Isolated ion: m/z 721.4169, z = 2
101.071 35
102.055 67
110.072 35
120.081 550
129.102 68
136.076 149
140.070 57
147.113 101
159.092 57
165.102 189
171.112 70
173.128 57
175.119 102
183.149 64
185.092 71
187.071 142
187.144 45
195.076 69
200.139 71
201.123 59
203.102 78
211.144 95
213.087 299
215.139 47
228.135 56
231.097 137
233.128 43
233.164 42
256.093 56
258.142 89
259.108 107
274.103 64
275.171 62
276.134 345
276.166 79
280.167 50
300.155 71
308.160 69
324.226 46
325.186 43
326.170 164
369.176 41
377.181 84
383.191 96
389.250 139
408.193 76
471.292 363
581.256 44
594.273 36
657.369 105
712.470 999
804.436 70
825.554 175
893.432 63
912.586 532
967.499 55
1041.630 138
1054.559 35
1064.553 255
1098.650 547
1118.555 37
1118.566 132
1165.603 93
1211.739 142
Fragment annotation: 102.06: a1 | 171.11: internal LG | 173.13: internal SL-CO | 175.12: y1 | 183.15: internal LP-CO | 187.07: internal GE | 187.14: internal TL-CO | 201.12: internal SL | 203.10: a2 | 211.14: internal LP | 213.09: b2-H2O | 215.14: internal TL | 231.10: b2 | 256.09: internal GES-H2O | 274.10: internal GES | 276.17: y2 | 300.16: internal LGE | 324.23: internal LPL | 326.17: b3-H2O | 383.19: b4-H2O | 389.25: y3 | 712.47: y6 | 825.55: y7 | 912.59: y8 | 1041.63: y9 | 1098.65: y10 | 1211.74: y11
Matches:
1) ETLGESLPLIITR, 99%
Modified residues: none
Formula: C64H112N16O21
Bond coverage: 9 of 12
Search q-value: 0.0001
Protein: Heterochromatin protein 1-binding protein 3 (hp1bp3, A0A8M1NV21)
Location: 225-237
Neutral mass: 1440.819 Da
Order taken from the database: E1-T2, P8-I10

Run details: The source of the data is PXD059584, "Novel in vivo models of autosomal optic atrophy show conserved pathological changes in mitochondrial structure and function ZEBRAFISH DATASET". The sample was obtained from Danio rerio. Sample details: material: larval heads. Protein digestion was performed with trypsin. The instrument was Q Exactive. Multiply charged fragments may be listed at their singly charged m/z, since the data were charge-deconvoluted.